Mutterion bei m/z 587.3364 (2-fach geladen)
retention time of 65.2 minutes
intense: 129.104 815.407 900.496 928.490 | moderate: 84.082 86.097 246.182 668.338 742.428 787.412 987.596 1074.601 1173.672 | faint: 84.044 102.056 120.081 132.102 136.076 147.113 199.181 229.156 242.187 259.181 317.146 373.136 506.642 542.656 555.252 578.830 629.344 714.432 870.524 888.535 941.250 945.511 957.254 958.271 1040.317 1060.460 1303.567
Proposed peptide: GEPRDIFLKV
Conf.: 99%
Theoretical neutral mass: 1172.6554 Da | Error: +2.5 ppm | Species: Homo sapiens | Order not fixed by the main ion series: G1-E2, P3-D5, K9-V10
Assigned peaks:
m/z 246.182: y2
m/z 987.596: y8
m/z 555.252: b5
m/z 668.338: b6
m/z 815.407: b7
m/z 928.490: b8
m/z 229.156: y2-NH3
m/z 787.412: a7
m/z 900.496: a8
m/z 1173.672: precursor
m/z 242.187: int. LK
m/z 629.344: int. PRDIF
m/z 742.428: int. PRDIFL
m/z 84.044: imm E-H2O
m/z 84.082: imm K-NH3
m/z 86.097: imm L/I
m/z 102.056: imm E
m/z 120.081: imm F

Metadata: Sampled organism(s): Homo sapiens. Sample details: extract: MHC class I immunoprecipitated peptides. No digest: the peptides were measured without adding a protease. Source instrument: orbitrap.